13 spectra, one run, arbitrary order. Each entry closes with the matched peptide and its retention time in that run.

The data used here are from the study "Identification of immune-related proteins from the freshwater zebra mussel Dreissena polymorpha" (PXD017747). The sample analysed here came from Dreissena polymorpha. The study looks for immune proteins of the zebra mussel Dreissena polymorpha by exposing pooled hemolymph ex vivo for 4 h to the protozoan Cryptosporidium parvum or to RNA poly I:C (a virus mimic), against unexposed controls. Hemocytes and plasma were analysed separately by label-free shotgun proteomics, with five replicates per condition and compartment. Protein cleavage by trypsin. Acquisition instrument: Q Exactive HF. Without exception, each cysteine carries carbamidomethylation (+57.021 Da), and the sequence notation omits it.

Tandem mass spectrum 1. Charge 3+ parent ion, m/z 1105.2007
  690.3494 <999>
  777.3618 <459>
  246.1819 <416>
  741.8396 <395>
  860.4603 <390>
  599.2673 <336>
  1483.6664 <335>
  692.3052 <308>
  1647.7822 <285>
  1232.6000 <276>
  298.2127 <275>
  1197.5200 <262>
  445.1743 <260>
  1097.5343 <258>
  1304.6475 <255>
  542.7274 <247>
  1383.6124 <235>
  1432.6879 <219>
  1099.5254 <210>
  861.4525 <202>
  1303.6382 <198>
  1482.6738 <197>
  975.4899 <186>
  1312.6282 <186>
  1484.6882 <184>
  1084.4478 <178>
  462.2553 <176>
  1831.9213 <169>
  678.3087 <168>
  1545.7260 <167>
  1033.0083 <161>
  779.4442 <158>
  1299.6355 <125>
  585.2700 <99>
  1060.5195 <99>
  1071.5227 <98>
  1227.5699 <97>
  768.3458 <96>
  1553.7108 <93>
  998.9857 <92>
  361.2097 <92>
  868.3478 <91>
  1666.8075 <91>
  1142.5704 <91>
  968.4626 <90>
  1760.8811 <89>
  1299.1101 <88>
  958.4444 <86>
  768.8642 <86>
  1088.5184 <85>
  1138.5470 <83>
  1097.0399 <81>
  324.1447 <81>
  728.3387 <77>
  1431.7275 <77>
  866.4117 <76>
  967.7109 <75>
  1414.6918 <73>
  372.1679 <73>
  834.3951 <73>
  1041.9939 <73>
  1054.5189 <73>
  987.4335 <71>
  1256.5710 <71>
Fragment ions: y2+ +VK at 246.1819; y3+ +D at 361.2097; y4+ +T at 462.2553; y6+ +PM at 690.3494; y8+ +GL at 860.4603; y9+ +D at 975.4899; y11+ +KE at 1232.6000; y12+ +A at 1303.6382; y13+ +Q at 1431.7275; y15+ +SE at 1647.7822; y16+ +L at 1760.8811; y17+ +A at 1831.9213; b3+ +HSF at 372.1679; b10+ at 1084.4478; b10++ at 542.7274; b11+ +L at 1197.5200; b11++ at 599.2673; b12+ +W at 1383.6124; b12++ at 692.3052; b13+ +V at 1482.6738; b13++ at 741.8396; b14+ +A at 1553.7108; b14++ at 777.3618; b15+ +L at 1666.8075; b22++ at 1227.5699; b24++ +GL at 1312.6282; y9-NH3+ at 958.4444; y13-NH3+ at 1414.6918; b14-H2O++ at 768.3458; b20-NH3++ at 1097.0399; parent-NH3+++ at 1099.5254; internal PMTD at 445.1743; y12+ isotope at 1304.6475; b13+ isotope at 1483.6664
Rank 1: HSFSTASHNDLWVALSEQAKEDGLPMTDVK
Match confidence: 98%
tR = 73.0 min

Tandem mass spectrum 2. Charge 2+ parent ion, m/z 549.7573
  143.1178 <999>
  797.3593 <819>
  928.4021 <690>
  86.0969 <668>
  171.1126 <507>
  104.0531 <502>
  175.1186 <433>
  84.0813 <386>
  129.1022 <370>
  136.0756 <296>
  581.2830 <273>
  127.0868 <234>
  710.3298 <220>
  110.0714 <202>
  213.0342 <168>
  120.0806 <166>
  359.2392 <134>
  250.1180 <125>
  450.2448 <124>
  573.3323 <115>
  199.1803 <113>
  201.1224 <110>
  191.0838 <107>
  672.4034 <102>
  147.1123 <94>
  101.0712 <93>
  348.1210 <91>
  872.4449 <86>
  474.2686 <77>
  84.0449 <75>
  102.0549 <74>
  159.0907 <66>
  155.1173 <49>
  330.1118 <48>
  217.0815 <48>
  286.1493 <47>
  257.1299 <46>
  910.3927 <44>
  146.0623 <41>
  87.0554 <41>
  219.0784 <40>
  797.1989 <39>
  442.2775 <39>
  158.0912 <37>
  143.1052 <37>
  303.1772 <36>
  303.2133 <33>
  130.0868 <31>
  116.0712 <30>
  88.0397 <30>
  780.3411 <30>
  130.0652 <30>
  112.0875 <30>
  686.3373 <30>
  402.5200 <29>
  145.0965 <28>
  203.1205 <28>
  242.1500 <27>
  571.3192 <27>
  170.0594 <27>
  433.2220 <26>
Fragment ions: y1+ +R at 175.1186; y2+ +Q at 303.1772; y3+ +F at 450.2448; y4+ +M at 581.2830; y5+ +E at 710.3298; y6+ +S at 797.3593; y7+ +M at 928.4021; b2+ +AV at 171.1126; y1-NH3+ at 158.0912; y2-NH3+ at 286.1493; y3-NH3+ at 433.2220; y6-NH3+ at 780.3411; y7-H2O+ at 910.3927; a2+ at 143.1178; internal MS-CO at 191.0838; internal SE at 217.0815; internal MS at 219.0784; internal MSE-H2O at 330.1118; internal MSE at 348.1210; imm. E-H2O at 84.0449; imm. Q at 101.0712; imm. E at 102.0549; imm. M at 104.0531; imm. R-NH3 at 112.0875; imm. F at 120.0806
Rank 1: AVMSEMFQR
Match confidence: 99%
tR = 51.4 min

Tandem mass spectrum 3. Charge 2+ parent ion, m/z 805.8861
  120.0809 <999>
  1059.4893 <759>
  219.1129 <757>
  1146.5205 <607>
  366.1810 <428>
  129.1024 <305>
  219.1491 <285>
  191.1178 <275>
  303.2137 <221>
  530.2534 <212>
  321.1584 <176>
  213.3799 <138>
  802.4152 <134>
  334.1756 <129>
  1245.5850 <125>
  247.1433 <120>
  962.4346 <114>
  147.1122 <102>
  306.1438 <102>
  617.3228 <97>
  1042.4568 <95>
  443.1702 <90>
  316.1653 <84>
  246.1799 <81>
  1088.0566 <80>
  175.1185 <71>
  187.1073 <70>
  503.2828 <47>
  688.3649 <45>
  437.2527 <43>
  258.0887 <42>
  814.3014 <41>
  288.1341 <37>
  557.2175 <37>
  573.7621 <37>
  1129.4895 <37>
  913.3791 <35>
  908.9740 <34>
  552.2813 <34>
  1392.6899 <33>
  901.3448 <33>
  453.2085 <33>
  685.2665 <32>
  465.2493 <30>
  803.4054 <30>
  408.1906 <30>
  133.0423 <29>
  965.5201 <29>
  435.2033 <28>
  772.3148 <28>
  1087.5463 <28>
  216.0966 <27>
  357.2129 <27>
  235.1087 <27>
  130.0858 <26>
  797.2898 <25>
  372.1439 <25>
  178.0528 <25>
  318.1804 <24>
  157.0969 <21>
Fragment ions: y1+ +K at 147.1122; y2+ +V at 246.1799; y4+ +QE at 503.2828; y5+ +N at 617.3228; y6+ +A at 688.3649; y7+ +N at 802.4152; y8+ +C at 962.4346; y9+ +P at 1059.4893; y9++ at 530.2534; y10+ +S at 1146.5205; y10++ at 573.7621; y11+ +V at 1245.5850; b2+ +FA at 219.1129; b3+ +F at 366.1810; b4+ +V at 465.2493; b5+ +S at 552.2813; y1-H2O+ at 129.1024; y1-NH3+ at 130.0858; y3-H2O+ at 357.2129; y9-NH3+ at 1042.4568; y10-NH3+ at 1129.4895; a2+ at 191.1178; a4+ at 437.2527; internal VS at 187.1073; internal FV-CO at 219.1491; internal FV at 247.1433; internal PC at 258.0887; internal FVS-H2O at 316.1653; internal AFV at 318.1804; internal FVS at 334.1756; internal PCNA at 443.1702; internal PCNAN at 557.2175; imm. F at 120.0809; imm. C(cam) at 133.0423
Rank 1: FAFVSPCNANQEVK
Match confidence: 99%
tR = 54.5 min

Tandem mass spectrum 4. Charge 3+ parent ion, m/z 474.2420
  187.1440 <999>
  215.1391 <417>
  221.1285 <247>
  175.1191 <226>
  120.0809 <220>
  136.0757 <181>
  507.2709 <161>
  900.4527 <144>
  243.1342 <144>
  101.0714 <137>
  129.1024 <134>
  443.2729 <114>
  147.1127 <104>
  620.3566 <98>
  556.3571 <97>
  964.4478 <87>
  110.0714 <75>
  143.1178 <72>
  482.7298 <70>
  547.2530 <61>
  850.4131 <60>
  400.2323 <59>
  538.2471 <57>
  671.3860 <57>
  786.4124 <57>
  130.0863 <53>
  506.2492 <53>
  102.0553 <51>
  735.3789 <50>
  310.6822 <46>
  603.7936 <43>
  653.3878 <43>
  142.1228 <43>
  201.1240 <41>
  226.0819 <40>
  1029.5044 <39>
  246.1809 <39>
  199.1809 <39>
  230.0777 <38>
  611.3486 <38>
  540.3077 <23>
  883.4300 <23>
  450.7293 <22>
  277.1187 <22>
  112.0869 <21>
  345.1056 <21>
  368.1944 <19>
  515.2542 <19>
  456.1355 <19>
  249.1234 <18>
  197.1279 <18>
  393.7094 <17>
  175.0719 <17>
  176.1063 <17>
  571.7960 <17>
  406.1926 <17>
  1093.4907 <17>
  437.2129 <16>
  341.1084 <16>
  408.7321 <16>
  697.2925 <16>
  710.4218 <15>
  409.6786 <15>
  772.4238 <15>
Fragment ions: y1+ +R at 175.1191; y4+ +GM(+15.99)K at 507.2709; y5+ +L at 620.3566; y5++ at 310.6822; y6+ +D at 735.3789; y6++ at 368.1944; y7+ +D at 850.4131; y8+ +N at 964.4478; y8++ at 482.7298; y9+ +E at 1093.4907; y9++ at 547.2530; y10++ +L at 603.7936; b2+ +TL at 215.1391; y4-CH4SO+ at 443.2729; y5-CH4SO+ at 556.3571; y6-CH4SO+ at 671.3860; y7-CH4SO+ at 786.4124; y8-CH4SO+ at 900.4527; y8-CH4SO++ at 450.7293; y9-CH4SO++ at 515.2542; y9-H2O++ at 538.2471; y10-CH4SO++ at 571.7960; b2-H2O+ at 197.1279; a2+ at 187.1440; internal ND at 230.0777; internal LE at 243.1342; internal NDD at 345.1056; imm. E at 102.0553; imm. R-NH3 at 112.0869
Rank 1: TLLENDDLGM(+15.99)KR
Match confidence: 99%
tR = 35.8 min

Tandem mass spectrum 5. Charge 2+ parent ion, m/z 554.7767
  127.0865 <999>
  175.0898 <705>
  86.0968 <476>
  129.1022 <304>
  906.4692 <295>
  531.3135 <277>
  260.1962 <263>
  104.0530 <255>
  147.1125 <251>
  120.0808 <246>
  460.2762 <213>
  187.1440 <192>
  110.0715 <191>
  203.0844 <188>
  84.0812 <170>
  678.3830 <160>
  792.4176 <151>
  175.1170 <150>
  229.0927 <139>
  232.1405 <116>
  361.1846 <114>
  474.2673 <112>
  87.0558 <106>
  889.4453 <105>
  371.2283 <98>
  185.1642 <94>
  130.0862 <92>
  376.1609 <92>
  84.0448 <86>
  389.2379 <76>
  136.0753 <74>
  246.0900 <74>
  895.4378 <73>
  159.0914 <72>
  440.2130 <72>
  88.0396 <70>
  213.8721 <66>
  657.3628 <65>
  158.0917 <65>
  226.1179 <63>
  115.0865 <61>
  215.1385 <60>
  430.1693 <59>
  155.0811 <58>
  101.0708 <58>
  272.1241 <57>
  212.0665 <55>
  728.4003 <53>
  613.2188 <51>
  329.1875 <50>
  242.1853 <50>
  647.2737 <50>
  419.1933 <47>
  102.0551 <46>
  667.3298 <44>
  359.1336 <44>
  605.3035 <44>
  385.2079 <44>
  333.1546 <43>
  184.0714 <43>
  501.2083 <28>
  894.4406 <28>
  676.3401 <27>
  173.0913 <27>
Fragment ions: y1+ +K at 147.1125; y2+ +L at 260.1962; y3+ +E at 389.2379; y4+ +A at 460.2762; y5+ +A at 531.3135; y6+ +F at 678.3830; y7+ +N at 792.4176; y8+ +N at 906.4692; b2+ +AM at 203.0844; y1-H2O+ at 129.1022; y1-NH3+ at 130.0862; y2-H2O+ at 242.1853; y3-H2O+ at 371.2283; y8-NH3+ at 889.4453; a2+ at 175.0898; internal NN at 229.0927; internal MN at 246.0900; internal AAE at 272.1241; internal NFA at 333.1546; internal NNF at 376.1609; internal AAEL at 385.2079; internal FAAE at 419.1933; imm. E-H2O at 84.0448; imm. K-NH3 at 84.0812; imm. L/I at 86.0968; imm. N at 87.0558; imm. E at 102.0551; imm. M at 104.0530; imm. F at 120.0808
Rank 1: AMNNFAAELK
Match confidence: 99%
tR = 50.1 min

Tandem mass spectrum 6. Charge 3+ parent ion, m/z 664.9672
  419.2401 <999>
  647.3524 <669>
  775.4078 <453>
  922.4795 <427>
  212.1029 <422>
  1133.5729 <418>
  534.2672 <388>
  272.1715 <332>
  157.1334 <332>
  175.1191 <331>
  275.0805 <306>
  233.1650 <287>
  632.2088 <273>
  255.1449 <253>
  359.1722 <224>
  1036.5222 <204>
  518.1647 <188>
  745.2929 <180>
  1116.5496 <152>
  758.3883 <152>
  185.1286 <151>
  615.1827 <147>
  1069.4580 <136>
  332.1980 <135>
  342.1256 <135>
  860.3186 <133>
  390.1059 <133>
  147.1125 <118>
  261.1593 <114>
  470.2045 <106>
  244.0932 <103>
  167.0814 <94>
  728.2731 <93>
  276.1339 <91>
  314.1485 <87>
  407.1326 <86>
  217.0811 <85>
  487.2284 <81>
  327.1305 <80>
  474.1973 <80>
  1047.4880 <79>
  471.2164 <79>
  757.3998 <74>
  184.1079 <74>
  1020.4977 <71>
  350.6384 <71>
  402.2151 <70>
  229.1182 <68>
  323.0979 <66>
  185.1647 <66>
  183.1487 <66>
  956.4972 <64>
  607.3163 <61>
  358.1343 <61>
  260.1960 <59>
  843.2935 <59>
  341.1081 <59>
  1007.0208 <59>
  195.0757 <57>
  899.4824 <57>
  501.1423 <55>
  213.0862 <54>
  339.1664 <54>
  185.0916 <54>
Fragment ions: y1+ +R at 175.1191; y2+ +P at 272.1715; y3+ +F at 419.2401; y4+ +D at 534.2672; y5+ +L at 647.3524; y6+ +Q at 775.4078; y7+ +F at 922.4795; y8+ +N at 1036.5222; y9+ +P at 1133.5729; b2+ +NC at 275.0805; b3+ +D at 390.1059; b4+ +Q at 518.1647; b5+ +N at 632.2088; b6+ +I at 745.2929; b7+ +D at 860.3186; y2-NH3+ at 255.1449; y3-NH3+ at 402.2151; y6-H2O+ at 757.3998; y6-NH3+ at 758.3883; y9-NH3+ at 1116.5496; b4-NH3+ at 501.1423; b5-NH3+ at 615.1827; b6-NH3+ at 728.2731; b7-NH3+ at 843.2935; internal PN-CO at 184.1079; internal DP-CO at 185.0916; internal PN at 212.1029; internal DP at 213.0862; internal ID at 229.1182; internal DQ at 244.0932; internal FQ at 276.1339; internal DPN at 327.1305; internal DQN at 358.1343; internal PNF at 359.1722; internal DQNI at 471.2164; internal DPNF at 474.1973; internal PNFQ at 487.2284
Rank 1: NCDQNIDPNFQLDFPR
Match confidence: 99%
tR = 74.2 min

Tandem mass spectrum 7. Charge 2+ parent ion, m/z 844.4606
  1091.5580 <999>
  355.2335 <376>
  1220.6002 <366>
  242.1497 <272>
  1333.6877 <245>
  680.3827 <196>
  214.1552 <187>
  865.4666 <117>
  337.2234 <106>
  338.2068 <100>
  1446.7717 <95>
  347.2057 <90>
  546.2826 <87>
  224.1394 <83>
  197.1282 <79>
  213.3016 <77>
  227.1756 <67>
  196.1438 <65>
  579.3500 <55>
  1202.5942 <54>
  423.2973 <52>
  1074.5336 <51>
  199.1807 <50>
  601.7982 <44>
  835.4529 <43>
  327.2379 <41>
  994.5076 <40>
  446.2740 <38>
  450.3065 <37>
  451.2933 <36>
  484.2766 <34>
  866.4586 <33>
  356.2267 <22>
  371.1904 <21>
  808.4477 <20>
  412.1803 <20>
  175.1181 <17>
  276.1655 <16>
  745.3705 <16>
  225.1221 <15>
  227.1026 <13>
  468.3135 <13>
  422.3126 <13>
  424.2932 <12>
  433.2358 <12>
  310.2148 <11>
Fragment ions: y1+ +R at 175.1181; y2+ +T at 276.1655; y3+ +A at 347.2057; y4+ +V at 446.2740; y6+ +PH at 680.3827; y7+ +Q at 808.4477; y8+ +G at 865.4666; y8++ at 433.2358; y9+ +E at 994.5076; y10+ +P at 1091.5580; y10++ at 546.2826; y11+ +E at 1220.6002; y12+ +I at 1333.6877; y13+ +L at 1446.7717; b2+ +QL at 242.1497; b3+ +L at 355.2335; b4+ +I at 468.3135; y10-NH3+ at 1074.5336; y11-H2O+ at 1202.5942; y11-H2O++ at 601.7982; b2-H2O+ at 224.1394; b2-NH3+ at 225.1221; b3-H2O+ at 337.2234; b3-NH3+ at 338.2068; b4-H2O+ at 450.3065; b4-NH3+ at 451.2933; b5-H2O+ at 579.3500; a2+ at 214.1552; a3+ at 327.2379; parent-H2O++ at 835.4529; internal LL-CO at 199.1807; internal EP at 227.1026; internal LL at 227.1756; internal PEGQ at 412.1803
Rank 1: QLLIEPEGQPHVATR
Match confidence: 99%
tR = 46.0 min

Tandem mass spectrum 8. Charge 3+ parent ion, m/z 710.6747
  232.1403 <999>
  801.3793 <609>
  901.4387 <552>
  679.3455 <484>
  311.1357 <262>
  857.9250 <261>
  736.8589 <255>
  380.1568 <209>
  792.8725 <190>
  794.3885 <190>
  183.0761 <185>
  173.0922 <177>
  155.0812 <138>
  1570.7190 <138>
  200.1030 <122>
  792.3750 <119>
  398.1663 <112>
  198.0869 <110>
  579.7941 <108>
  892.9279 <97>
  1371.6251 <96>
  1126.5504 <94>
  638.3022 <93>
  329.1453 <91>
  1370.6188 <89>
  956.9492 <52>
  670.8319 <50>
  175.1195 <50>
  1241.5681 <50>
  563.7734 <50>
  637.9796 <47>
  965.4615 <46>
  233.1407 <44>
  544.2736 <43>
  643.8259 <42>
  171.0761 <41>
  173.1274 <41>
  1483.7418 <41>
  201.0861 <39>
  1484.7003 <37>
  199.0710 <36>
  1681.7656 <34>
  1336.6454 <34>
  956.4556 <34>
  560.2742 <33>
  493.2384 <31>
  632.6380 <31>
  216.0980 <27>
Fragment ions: y1+ +R at 175.1195; y2+ +G at 232.1403; y5+ +NVD at 560.2742; y7+ +PH at 794.3885; y9++ +HR at 544.2736; y10++ +A at 579.7941; y11++ +Q at 643.8259; y12++ +A at 679.3455; y13++ +D at 736.8589; y14++ +E at 801.3793; y15++ +I at 857.9250; y16++ +S at 901.4387; y17++ +Q at 965.4615; b2+ +EA at 201.0861; b3+ +Q at 329.1453; b12+ at 1336.6454; b14+ +PH at 1570.7190; y12-NH3++ at 670.8319; y14-H2O++ at 792.3750; y14-NH3++ at 792.8725; y16-NH3++ at 892.9279; y17-H2O++ at 956.4556; y17-NH3++ at 956.9492; b2-H2O+ at 183.0761; b3-H2O+ at 311.1357; b4-H2O+ at 398.1663; a2+ at 173.0922; internal QS-H2O at 198.0869; internal AQ at 200.1030; internal QS at 216.0980
Rank 1: EAQSIEDAQAHRPHNVDGR
Match confidence: 99%
tR = 20.5 min

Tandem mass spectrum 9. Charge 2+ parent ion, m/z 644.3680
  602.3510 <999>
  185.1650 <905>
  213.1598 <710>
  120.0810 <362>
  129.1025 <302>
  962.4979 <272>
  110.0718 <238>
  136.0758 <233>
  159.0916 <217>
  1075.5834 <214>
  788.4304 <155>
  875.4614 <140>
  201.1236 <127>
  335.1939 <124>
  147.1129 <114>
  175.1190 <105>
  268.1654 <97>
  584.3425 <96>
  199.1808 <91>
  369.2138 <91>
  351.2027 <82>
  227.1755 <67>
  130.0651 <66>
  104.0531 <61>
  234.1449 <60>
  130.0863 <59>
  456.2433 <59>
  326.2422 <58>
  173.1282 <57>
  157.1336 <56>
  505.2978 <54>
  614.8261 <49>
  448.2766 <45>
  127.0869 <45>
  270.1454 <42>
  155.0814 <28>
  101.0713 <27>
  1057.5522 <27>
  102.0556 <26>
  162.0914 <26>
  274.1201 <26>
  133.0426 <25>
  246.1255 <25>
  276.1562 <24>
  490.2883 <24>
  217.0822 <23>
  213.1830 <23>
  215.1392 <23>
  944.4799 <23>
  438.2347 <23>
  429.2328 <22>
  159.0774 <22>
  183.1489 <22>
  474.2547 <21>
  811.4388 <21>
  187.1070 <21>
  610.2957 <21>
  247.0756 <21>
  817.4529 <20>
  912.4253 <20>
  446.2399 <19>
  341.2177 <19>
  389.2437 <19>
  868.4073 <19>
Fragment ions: y1+ +K at 147.1129; y2+ +S at 234.1449; y3+ +T at 335.1939; y4+ +L at 448.2766; y5+ +G at 505.2978; y6+ +P at 602.3510; y7+ +W at 788.4304; y8+ +S at 875.4614; y8++ at 438.2347; y9+ +S at 962.4979; y10+ +L at 1075.5834; b2+ +VL at 213.1598; b3+ +L at 326.2422; y1-H2O+ at 129.1025; y1-NH3+ at 130.0863; y6-H2O+ at 584.3425; y8-H2O++ at 429.2328; y9-H2O+ at 944.4799; a2+ at 185.1650; internal PG-CO at 127.0869; internal PG at 155.0814; internal LS-CO at 173.1282; internal LL-CO at 199.1808; internal LS at 201.1236; internal LT at 215.1392; internal LL at 227.1755; internal SW-CO at 246.1255; internal PGL at 268.1654; internal SW at 274.1201; internal PGLT at 369.2138; internal PGLTS at 456.2433; imm. W at 159.0916
Rank 1: VLLSSWPGLTSK
Match confidence: 99%
tR = 72.2 min

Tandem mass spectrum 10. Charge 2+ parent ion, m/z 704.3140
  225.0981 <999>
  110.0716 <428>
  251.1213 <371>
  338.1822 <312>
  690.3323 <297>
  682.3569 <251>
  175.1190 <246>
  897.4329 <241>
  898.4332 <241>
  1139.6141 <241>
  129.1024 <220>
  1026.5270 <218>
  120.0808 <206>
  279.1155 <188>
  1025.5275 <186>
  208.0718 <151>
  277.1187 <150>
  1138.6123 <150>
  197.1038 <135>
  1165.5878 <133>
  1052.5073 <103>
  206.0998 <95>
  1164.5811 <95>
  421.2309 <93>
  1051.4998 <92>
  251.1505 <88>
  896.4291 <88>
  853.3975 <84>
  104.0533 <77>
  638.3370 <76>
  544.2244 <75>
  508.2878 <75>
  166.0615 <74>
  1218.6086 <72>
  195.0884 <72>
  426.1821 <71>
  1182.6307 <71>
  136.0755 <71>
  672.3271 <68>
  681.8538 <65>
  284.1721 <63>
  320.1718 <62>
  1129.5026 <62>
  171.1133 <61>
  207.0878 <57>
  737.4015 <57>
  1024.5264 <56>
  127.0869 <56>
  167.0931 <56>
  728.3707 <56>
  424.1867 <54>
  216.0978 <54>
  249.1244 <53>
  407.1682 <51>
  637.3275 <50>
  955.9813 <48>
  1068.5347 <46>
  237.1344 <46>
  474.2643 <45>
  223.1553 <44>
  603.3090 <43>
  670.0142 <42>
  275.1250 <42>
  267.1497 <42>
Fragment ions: y2+ +HK at 284.1721; y3+ +H at 421.2309; y6+ +PGD at 690.3323; y7+ +Y at 853.3975; y9+ +FE at 1129.5026; b2+ +MF at 279.1155; b3+ +F at 426.1821; y1-H2O+ at 129.1024; y2-NH3+ at 267.1497; y6-H2O+ at 672.3271; a2+ at 251.1213; internal PGDH at 407.1682; internal FFE at 424.1867; internal PGDHH at 544.2244; imm. M at 104.0533; imm. H at 110.0716; imm. F at 120.0808; imm. Y at 136.0755
Rank 1: MFFEYPGDHHK
Match confidence: 99%
tR = 43.1 min

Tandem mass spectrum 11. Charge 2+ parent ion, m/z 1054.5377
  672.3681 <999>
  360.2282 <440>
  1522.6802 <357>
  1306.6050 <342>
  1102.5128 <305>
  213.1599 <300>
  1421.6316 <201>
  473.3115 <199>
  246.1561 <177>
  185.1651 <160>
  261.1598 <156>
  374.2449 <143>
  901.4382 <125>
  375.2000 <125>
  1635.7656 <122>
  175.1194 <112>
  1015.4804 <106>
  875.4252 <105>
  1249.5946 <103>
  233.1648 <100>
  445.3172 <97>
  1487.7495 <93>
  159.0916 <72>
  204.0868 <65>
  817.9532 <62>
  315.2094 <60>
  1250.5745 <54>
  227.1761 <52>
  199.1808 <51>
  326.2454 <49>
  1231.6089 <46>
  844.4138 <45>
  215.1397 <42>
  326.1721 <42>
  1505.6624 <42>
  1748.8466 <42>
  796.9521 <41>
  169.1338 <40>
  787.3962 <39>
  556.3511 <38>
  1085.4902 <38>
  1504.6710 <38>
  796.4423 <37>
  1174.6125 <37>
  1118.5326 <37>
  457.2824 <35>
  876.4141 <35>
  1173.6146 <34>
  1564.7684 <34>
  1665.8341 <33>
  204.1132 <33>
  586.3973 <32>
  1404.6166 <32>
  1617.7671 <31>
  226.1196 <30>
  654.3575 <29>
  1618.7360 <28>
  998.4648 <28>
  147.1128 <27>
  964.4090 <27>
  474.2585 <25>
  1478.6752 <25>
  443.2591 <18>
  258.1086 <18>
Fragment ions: y1+ +R at 175.1194; y2+ +A at 246.1561; y3+ +E at 375.2000; y6+ +PTV at 672.3681; y7+ +D at 787.3962; y8+ +G at 844.4138; y9+ +G at 901.4382; y10+ +N at 1015.4804; y11+ +S at 1102.5128; y13+ +GF at 1306.6050; y14+ +D at 1421.6316; y15+ +T at 1522.6802; y16+ +L at 1635.7656; y17+ +L at 1748.8466; b2+ +VI at 213.1599; b3+ +F at 360.2282; b4+ +L at 473.3115; b5+ +L at 586.3973; y6-H2O+ at 654.3575; y11-NH3+ at 1085.4902; y14-NH3+ at 1404.6166; y15-H2O+ at 1504.6710; y15-NH3+ at 1505.6624; y16-NH3+ at 1618.7360; b16-NH3+ at 1617.7671; a2+ at 185.1651; a4+ at 445.3172; internal LL-CO at 199.1808; internal LT at 215.1397; internal LL at 227.1761; internal IF-CO at 233.1648; internal IF at 261.1598; internal IFL at 374.2449
Rank 1: VIFLLTDGFSNGGDPTVEAR
Match confidence: 99%
tR = 81.0 min

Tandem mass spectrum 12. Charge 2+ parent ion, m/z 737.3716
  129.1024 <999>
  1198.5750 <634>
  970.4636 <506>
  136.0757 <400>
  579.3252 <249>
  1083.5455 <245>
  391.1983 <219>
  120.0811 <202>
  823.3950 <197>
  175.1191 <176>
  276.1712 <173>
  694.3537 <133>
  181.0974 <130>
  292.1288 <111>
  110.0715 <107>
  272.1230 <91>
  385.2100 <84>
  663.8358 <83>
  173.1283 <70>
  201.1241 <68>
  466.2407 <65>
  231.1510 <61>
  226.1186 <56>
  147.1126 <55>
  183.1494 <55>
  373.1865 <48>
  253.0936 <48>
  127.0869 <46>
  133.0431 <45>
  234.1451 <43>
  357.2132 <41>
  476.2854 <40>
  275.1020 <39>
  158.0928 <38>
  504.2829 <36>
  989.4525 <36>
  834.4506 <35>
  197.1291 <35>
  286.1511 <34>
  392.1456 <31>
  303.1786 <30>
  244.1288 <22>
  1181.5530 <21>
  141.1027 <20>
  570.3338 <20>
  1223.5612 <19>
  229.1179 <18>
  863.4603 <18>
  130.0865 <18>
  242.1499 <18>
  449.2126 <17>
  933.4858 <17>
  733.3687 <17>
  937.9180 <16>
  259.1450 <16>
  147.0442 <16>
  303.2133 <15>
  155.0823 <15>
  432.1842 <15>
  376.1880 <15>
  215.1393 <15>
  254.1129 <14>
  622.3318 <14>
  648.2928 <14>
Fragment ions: y1+ +R at 175.1191; y2+ +Q at 303.1786; y3+ +Y at 466.2407; y4+ +I at 579.3252; y5+ +D at 694.3537; y6+ +E at 823.3950; y7+ +F at 970.4636; y8+ +I at 1083.5455; y9+ +D at 1198.5750; y10++ +K at 663.8358; b2+ +FK at 276.1712; b3+ +D at 391.1983; b4+ +I at 504.2829; y1-NH3+ at 158.0928; y2-NH3+ at 286.1511; y3-NH3+ at 449.2126; y9-NH3+ at 1181.5530; b2-NH3+ at 259.1450; b3-H2O+ at 373.1865; a4+ at 476.2854; internal DI-CO at 201.1241; internal DI at 229.1179; internal KD at 244.1288; internal YQ at 292.1288; internal KDI at 357.2132; internal DIF at 376.1880; internal FED at 392.1456; imm. F at 120.0811; imm. Y at 136.0757
Rank 1: FKDIFEDIYQR
Match confidence: 99%
tR = 66.5 min

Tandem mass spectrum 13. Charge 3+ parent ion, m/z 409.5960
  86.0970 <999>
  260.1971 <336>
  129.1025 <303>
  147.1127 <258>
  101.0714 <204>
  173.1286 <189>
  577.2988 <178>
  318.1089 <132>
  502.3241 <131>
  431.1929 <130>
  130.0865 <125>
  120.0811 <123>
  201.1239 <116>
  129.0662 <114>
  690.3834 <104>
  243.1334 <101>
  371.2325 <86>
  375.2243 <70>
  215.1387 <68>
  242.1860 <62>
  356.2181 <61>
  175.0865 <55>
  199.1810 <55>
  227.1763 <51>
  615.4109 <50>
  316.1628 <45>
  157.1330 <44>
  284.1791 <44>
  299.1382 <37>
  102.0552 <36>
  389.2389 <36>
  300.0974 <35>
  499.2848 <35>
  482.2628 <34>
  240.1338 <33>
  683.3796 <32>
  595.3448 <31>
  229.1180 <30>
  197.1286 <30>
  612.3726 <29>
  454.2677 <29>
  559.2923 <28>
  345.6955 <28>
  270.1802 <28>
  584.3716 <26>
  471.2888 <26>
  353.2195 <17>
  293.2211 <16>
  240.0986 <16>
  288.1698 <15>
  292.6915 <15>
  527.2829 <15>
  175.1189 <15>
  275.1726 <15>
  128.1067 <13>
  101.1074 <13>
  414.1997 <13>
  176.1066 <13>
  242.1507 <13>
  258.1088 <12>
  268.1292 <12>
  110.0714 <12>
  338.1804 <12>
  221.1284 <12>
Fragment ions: y1+ +K at 147.1127; y2+ +I at 260.1971; y3+ +E at 389.2389; y4+ +L at 502.3241; y5+ +L at 615.4109; b2+ +IK at 242.1860; b3+ +E at 371.2325; b4+ +Q at 499.2848; b5+ +L at 612.3726; y1-H2O+ at 129.1025; y1-NH3+ at 130.0865; b3-H2O+ at 353.2195; b4-NH3+ at 482.2628; b5-NH3+ at 595.3448; internal LL-CO at 199.1810; internal LE-CO at 215.1387; internal LL at 227.1763; internal EQ-H2O at 240.0986; internal QL at 242.1507; internal LE at 243.1334; internal EQ at 258.1088; internal LLE at 356.2181; imm. L/I at 86.0970; imm. Q at 101.0714; imm. K at 101.1074; imm. E at 102.0552
Rank 1: IKEQLLLEIK
Match confidence: 99%
tR = 54.0 min